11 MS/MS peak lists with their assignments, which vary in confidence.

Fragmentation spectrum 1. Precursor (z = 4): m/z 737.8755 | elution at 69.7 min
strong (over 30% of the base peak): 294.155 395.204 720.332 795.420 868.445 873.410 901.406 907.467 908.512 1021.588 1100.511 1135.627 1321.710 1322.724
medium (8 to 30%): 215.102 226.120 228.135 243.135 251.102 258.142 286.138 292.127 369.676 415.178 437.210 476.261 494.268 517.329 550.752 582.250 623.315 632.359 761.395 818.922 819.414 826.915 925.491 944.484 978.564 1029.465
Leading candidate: (+57.02)-VHTVEDYQAIVDAEWNILYDKLEK, probability 60%; or VH(+57.02)TVEDYQAIVDAEWNILYDKLEK, probability 15%; or another sequence or form, probability 25%
Interpreted peaks (first sequence): 215.10 is internal-VD, 228.14 is internal-NI, 243.14 is internal-LE, 258.14 is y_2-H2O, 286.14 is internal-VDA, 292.13 is internal-YQ, 294.16 is b_2, 369.68 is b_6^2, 395.20 is b_3, 415.18 is internal-VDAE, 476.26 is b_4-H2O, 494.27 is b_4, 517.33 is y_4, 550.75 is b_9^2, 623.32 is b_5, 632.36 is y_5, 720.33 is b_6-H2O, 761.40 is y_12^2, 795.42 is y_6, 818.92 is y_13^2, 868.45 is y_14^2, 873.41 is a_7, 901.41 is b_7, 908.51 is y_7, 1021.59 is y_8, 1029.47 is b_8, 1100.51 is b_9, 1135.63 is y_9, 1321.71 is y_10, 1322.72 is y_10 iso1

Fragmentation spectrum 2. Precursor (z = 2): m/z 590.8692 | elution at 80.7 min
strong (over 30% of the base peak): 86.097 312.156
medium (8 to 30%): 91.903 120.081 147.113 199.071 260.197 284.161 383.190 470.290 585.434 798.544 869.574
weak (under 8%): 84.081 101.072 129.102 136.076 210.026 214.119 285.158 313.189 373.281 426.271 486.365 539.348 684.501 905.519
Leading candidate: TN(-17.03)LANVVLLLK, probability 75%; or another sequence or form, probability 25%
Interpreted peaks: 84.08 is Imm-K-NH3, 86.10 is Imm-L/I, 129.10 is y_1-H2O, 147.11 is y_1, 199.07 is b_2, 214.12 is internal-NV, 260.20 is y_2, 284.16 is a_3, 285.16 is internal-ANV, 312.16 is b_3, 313.19 is internal-NVV, 373.28 is y_3, 383.19 is b_4, 426.27 is internal-NVVL, 486.37 is y_4, 585.43 is y_5, 684.50 is y_6, 798.54 is y_7, 869.57 is y_8

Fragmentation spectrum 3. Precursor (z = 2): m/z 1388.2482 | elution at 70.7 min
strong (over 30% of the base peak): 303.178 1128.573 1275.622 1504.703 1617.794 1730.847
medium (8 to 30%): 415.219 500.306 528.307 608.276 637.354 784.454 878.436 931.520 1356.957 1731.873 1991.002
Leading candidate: LVSDLKQFLILNDFPSVNEAIDQR at M+1, probability 90%
Mods: none; Protein's organism: Homo sapiens
Interpreted peaks: 303.18 is y_2, 415.22 is b_4, 500.31 is a_5, 528.31 is b_5, 784.45 is b_7, 931.52 is b_8, 1128.57 is y_10, 1275.62 is y_11, 1504.70 is y_13, 1617.79 is y_14, 1730.85 is y_15, 1991.00 is y_17

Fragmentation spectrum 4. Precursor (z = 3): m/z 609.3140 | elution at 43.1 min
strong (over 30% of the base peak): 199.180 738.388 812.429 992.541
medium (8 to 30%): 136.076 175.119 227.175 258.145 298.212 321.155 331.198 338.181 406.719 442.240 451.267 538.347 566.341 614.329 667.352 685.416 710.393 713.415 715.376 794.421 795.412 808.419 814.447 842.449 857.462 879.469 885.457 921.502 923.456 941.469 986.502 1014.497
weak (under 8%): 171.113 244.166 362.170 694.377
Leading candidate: (+57.02)-DIRPGAAFEPTYIYR, probability 60%; or D(+57.02)IRPGAAFEPTYIYR, probability 10%; or another sequence or form, probability 30%
Interpreted peaks (first sequence): 136.08 is Imm-Y, 175.12 is y_1, 258.15 is a_2, 321.16 is y_2-NH3, 338.18 is y_2, 362.17 is internal-PTY, 406.72 is y_6^2, 442.24 is b_3, 451.27 is y_3, 614.33 is y_4, 667.35 is b_6, 710.39 is a_7, 715.38 is y_5, 738.39 is b_7, 794.42 is y_6-H2O, 812.43 is y_6, 857.46 is a_8, 885.46 is b_8, 923.46 is y_7-H2O, 941.47 is y_7, 986.50 is a_9, 1014.50 is b_9

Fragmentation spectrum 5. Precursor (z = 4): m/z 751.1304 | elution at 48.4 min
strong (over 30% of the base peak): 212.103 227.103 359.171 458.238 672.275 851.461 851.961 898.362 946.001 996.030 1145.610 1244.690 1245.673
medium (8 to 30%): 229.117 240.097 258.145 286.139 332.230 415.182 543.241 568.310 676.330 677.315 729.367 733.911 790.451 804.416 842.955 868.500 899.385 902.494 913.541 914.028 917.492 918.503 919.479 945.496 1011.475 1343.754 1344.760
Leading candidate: (+57.02)-VEEQEPELTSTPNFVVEVIKNDDGKK, probability 65%; or VE(+57.02)EQEPELTSTPNFVVEVIKNDDGKK, probability 5%; or another sequence or form, probability 30%
Interpreted peaks (first sequence): 212.10 is internal-PN, 227.10 is internal-EP, 229.12 is internal-VE, 258.15 is a_2, 286.14 is b_2, 332.23 is y_3, 359.17 is internal-PNF, 415.18 is b_3, 458.24 is internal-PNFV, 543.24 is b_4, 672.28 is b_5, 676.33 is y_6, 804.42 is y_7, 842.96 is y_15-NH3^2, 851.46 is y_15^2, 851.96 is y_15^2 iso1, 898.36 is b_7, 917.49 is y_8, 918.50 is y_8 iso1, 945.50 is y_17^2, 946.00 is y_17^2 iso1, 996.03 is y_18^2, 1011.48 is b_8, 1145.61 is y_10, 1244.69 is y_11, 1343.75 is y_12, 1344.76 is y_12 iso1

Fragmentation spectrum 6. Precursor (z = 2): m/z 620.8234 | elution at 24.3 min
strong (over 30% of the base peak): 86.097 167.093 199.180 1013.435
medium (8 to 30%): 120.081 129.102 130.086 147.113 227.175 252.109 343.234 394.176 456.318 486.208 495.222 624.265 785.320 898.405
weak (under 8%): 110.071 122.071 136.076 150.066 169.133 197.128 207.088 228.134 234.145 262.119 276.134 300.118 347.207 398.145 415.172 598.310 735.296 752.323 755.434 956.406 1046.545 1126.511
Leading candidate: (+57.02)-HGYAPSDLPVK, probability 60%; or H(+57.02)GYAPSDLPVK, probability 30%
Protein's organism: Homo sapiens
Interpreted peaks (first sequence): 86.10 is Imm-L/I, 110.07 is Imm-H, 129.10 is y_1-H2O, 130.09 is y_1-NH3, 136.08 is Imm-Y, 147.11 is y_1, 167.09 is a_1, 169.13 is internal-PV-CO, 197.13 is internal-PV, 252.11 is b_2, 300.12 is internal-PSD, 343.23 is y_3, 415.17 is b_3, 456.32 is y_4, 486.21 is b_4, 755.43 is y_7, 785.32 is b_7, 898.41 is b_8, 1046.55 is y_10

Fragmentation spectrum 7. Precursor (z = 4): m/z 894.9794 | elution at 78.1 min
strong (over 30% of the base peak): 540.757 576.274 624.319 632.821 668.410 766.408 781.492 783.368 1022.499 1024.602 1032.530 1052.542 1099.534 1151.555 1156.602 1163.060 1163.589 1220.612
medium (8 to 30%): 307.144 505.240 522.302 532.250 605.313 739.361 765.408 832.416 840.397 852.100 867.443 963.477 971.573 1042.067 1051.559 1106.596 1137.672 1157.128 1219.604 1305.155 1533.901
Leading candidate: GQRPGSPEEAAALVEGLQHDPGQLLGWITAHVLK at M+2, probability 90%
Mods: none; Protein's organism: Homo sapiens
Interpreted peaks: 505.24 is b_10^2, 532.25 is b_11-NH3^2, 540.76 is b_11^2, 576.27 is b_12^2, 632.82 is b_13^2, 668.41 is y_6, 781.49 is y_7, 1024.60 is y_9, 1042.07 is y_19^2, 1106.60 is y_20^2, 1137.67 is y_10, 1151.56 is b_12, 1163.06 is b_23^2, 1219.60 is b_24^2

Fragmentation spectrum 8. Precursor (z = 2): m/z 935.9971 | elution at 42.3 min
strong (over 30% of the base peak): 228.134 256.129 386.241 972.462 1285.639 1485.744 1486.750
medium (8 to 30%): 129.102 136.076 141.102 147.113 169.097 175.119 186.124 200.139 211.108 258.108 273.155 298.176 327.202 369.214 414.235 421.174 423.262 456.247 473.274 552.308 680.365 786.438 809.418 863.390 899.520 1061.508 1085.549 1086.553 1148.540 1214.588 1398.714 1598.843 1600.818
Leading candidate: (+57.02)-SKLSLAEIYEQEYIK, probability 60%; or SK(+57.02)LSLAEIYEQEYIK, probability 15%; or another sequence or form, probability 25%
Interpreted peaks (first sequence): 129.10 is y_1-H2O, 136.08 is Imm-Y, 147.11 is y_1, 256.13 is b_2-NH3, 258.11 is internal-EQ, 273.16 is b_2, 369.21 is b_3-NH3, 386.24 is b_3, 421.17 is internal-YEQ, 423.26 is y_3, 456.25 is b_4-NH3, 473.27 is b_4, 552.31 is y_4, 680.37 is y_5, 786.44 is b_7, 809.42 is y_6, 899.52 is b_8, 972.46 is y_7, 1085.55 is y_8, 1086.55 is y_8 iso1, 1214.59 is y_9, 1285.64 is y_10, 1398.71 is y_11, 1485.74 is y_12, 1486.75 is y_12 iso1, 1598.84 is y_13

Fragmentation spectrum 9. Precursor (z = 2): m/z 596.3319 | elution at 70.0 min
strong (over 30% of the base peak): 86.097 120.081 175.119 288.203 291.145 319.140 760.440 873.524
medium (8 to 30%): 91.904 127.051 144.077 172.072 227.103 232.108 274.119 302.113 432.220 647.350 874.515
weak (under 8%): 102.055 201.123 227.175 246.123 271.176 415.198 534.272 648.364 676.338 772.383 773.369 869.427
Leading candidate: (+57.02)-NFLLIMDIR, probability 75%; or another sequence or form, probability 25%
Interpreted peaks: 86.10 is Imm-L/I, 120.08 is Imm-F, 144.08 is a_1, 172.07 is b_1, 175.12 is y_1, 227.18 is internal-LL, 271.18 is y_2-NH3, 288.20 is y_2, 291.15 is a_2, 302.11 is b_2-NH3, 319.14 is b_2, 415.20 is b_3-NH3, 432.22 is b_3, 534.27 is y_4, 647.35 is y_5, 760.44 is y_6, 873.52 is y_7

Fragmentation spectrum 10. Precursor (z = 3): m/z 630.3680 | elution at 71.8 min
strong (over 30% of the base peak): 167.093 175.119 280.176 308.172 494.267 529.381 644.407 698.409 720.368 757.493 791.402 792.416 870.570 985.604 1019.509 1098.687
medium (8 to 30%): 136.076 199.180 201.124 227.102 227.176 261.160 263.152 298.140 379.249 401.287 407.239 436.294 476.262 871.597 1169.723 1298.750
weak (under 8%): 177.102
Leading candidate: (+57.02)-HLVSPEALDLLDKLLR, probability 50%; or H(+57.02)LVSPEALDLLDKLLR, probability 25%; or another sequence or form, probability 25%
Interpreted peaks (first sequence): 167.09 is a_1, 175.12 is y_1, 199.18 is internal-LL-CO, 227.10 is internal-PE, 227.18 is internal-LL, 280.18 is a_2, 298.14 is internal-PEA, 308.17 is b_2, 379.25 is y_6^2, 401.29 is y_3, 407.24 is b_3, 476.26 is b_4-H2O, 494.27 is b_4, 529.38 is y_4, 644.41 is y_5, 698.41 is y_12^2, 720.37 is b_6, 757.49 is y_6, 791.40 is b_7, 870.57 is y_7, 985.60 is y_8, 1019.51 is b_9, 1098.69 is y_9, 1169.72 is y_10, 1298.75 is y_11

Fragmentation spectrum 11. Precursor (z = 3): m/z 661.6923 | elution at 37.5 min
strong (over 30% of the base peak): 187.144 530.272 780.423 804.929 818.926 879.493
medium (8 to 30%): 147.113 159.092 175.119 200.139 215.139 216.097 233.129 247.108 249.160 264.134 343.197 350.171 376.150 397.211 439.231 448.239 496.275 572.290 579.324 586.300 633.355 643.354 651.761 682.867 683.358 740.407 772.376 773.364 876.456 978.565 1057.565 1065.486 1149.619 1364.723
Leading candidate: TLQYLSQGNVVFK(+57.02)DSVK, probability 75%; or another sequence or form, probability 25%
Interpreted peaks: 147.11 is y_1, 187.14 is a_2, 215.14 is b_2, 216.10 is internal-SQ, 343.20 is b_3, 448.24 is y_4, 633.36 is y_5, 682.87 is y_12^2, 780.42 is y_6, 876.46 is y_15-NH3^2, 879.49 is y_7, 978.57 is y_8, 1149.62 is y_10, 1364.72 is y_12

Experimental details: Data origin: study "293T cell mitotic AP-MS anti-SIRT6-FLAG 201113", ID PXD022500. The sample was prepared from Homo sapiens. Sample details: strain: HEK293T; material: cells; treatment: paclitaxel (mitotic arrest); time: mitosis; medium: DMEM with 10% fetal bovine serum; extract: anti-FLAG immunoprecipitation, in-gel digest. Proteins were subjected to digestion with trypsin. The measurements used Q Exactive HF as the mass spectrometer and HCD for fragmentation.